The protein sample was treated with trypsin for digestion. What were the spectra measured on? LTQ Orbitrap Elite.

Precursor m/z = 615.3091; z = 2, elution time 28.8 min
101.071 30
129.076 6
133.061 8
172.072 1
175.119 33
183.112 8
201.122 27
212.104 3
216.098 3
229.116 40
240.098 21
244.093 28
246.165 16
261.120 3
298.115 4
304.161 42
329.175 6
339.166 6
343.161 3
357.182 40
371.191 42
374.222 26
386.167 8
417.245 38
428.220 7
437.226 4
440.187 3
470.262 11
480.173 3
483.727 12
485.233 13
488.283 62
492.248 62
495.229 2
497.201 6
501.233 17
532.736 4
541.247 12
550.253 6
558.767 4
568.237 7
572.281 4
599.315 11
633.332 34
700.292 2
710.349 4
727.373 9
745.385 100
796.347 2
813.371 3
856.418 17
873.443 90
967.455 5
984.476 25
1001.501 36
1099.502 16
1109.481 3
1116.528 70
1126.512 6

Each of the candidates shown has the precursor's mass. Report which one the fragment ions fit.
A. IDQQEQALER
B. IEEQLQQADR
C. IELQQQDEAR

IDQQEQALER, choice A. How many b and y ions match? 13 for A, 3 for B and 4 for C.

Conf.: very strong, 99%
Peaks accounted for:
y6 745.385
y7 873.443
y9 1116.528
y8-H2O++ 492.248
y4 488.283
y2 304.161
b2 229.116
y3 417.245
y8 1001.501
y1 175.119
imm Q 101.071
internal DQ 244.093
a2 201.122
y8-NH3 984.476
y7-NH3 856.418
y9-NH3 1099.502
b4 485.233
y5-NH3 599.315
y6-H2O 727.373
internal QQE 386.167
y7-H2O++ 428.220
y9-NH3++ 550.253
b3-H2O 339.166
y9++ 558.767
y7++ 437.226
b7 813.371
internal DQ-CO 216.098
b7-NH3 796.347